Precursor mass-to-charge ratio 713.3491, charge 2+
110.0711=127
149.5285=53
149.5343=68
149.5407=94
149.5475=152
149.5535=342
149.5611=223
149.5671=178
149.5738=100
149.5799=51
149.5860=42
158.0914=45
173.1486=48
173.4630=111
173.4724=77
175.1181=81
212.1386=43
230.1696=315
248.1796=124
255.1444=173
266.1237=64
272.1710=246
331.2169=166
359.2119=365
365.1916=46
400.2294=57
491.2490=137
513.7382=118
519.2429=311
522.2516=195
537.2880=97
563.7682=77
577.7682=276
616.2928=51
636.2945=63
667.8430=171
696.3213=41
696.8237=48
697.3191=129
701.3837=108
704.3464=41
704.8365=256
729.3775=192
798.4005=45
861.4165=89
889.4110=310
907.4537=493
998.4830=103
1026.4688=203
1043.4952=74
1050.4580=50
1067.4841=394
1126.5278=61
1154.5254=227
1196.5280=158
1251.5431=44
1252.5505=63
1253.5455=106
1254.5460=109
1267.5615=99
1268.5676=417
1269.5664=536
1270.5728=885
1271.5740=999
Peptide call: [TMT6plex]-EC[Carbamidomethyl]PIC[Carbamidomethyl]HQPR 99%
Modified residues: a TMT 6/10/11-plex tag on the N-terminus, carbamidomethylation on C2 and carbamidomethylation on C5
Elemental formula: C56[13C]4H97N18[15N]O17S2
Calculated mass: 1424.6856 Da
Error: -1.4 ppm
Explained intensity: 47%
Bond coverage: 8 of 8
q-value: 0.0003
Source protein: Phosphatidylserine decarboxylase proenzyme 2 (PSD2, G0SDP0)
Species: Chaetomium thermophilum
Precursor neutral mass: 1424.684 Da
Residues whose order the peaks leave open: none
Fragment assignments: y7 = 907.4537 | y8 = 1067.4841 | b1 = 359.2119 | cleaved tag = 230.1696 | b2 = 519.2429 | b5 = 889.4110 | b7²⁺ = 577.7682 | precursor-NH3²⁺ = 704.8365 | y2 = 272.1710 | b7 = 1154.5254 | b6 = 1026.4688 | b4 = 729.3775 | y2-NH3 = 255.1444 | a1 = 331.2169 | a2 = 491.2490 | y5 = 697.3191 | H immonium = 110.0711 | b6²⁺ = 513.7382 | a4 = 701.3837 | y4 = 537.2880 | a5 = 861.4165 | y1 = 175.1181 | int(HQ) = 266.1237 | int(PIC[Carbamidomethyl]HQ) = 636.2945 | a7 = 1126.5278 | y3 = 400.2294 | b3 = 616.2928 | y8-NH3 = 1050.4580 | y1-NH3 = 158.0914 | precursor-H2O²⁺ = 704.3464

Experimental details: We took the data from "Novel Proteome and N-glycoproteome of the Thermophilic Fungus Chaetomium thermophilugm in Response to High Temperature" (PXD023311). Origin (species): Thermochaetoides thermophila. Recorded for this sample: strain: CGMCC 3.17990; material: mycelium; medium: CCM medium; time: 3 days growth; temperature: 30, 50 and 55 °C mixed in one TMT set; fraction: 13. Enzyme: trypsin. Acquisition: HCD on Q Exactive Plus.